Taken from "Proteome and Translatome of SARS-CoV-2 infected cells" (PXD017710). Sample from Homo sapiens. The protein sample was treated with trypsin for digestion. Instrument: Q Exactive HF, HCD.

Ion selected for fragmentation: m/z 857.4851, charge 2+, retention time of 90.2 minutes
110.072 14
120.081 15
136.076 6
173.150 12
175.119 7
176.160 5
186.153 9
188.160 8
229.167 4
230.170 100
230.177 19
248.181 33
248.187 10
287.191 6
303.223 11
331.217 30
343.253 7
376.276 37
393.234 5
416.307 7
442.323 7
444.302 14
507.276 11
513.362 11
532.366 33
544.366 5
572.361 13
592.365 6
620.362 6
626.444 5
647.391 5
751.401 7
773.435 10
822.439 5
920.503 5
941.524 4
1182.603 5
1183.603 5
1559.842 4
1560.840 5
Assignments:
ion	m/z
y1+ +K(+229.16)	376.276
y3+ +GV	532.366
y4+ +D	647.391
y6+ +FF	941.524
b1+ +(+229.16)-T	331.217
b2+ +I	444.302
b3+ +Q	572.361
b5+ +SN	773.435
b6+ +F	920.503
b8+ +FD	1182.603
a1+	303.223
a2+	416.307
a3+	544.366
imm(F)	120.081
whole tag	230.170
b8+ isotope	1183.603
Candidate: (+229.16)-TIQSNFFDGVK(+229.16) [firm]
Modifications: a TMT 6/10/11-plex tag on the N-terminus and a TMT 6/10/11-plex tag on K11
Elemental formula: C73[13C]8H126N16[15N]2O22
Calculated monoisotopic mass: 1712.9503 Da
Precursor mass error: +3.1 ppm
Explained intensity: 58%
Cleavages seen: 8 of 10
From protein: Synaptojanin-2 (SYNJ2, O15056)
Location: 467-477
Species: Homo sapiens